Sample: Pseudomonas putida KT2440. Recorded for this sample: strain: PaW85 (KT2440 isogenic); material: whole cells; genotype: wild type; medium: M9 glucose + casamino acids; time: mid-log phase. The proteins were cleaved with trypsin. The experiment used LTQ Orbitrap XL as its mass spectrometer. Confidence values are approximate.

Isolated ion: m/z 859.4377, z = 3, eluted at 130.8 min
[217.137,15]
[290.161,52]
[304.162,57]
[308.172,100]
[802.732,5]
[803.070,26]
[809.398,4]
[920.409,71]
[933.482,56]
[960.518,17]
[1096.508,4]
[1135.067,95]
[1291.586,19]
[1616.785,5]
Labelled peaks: 304.162 (y2), 920.409 (y7), 1616.785 (y13), 1135.067 (y19++), 802.732 (y20+++), 308.172 (b3), 960.518 (b9), 290.161 (b3-H2O), 933.482 (b17-NH3++)
Proposed peptides: {"GIHPDLIDVPKDEVKPEQFDER": "60%", "anything else": "40%"}
Observed mass: 2575.291 Da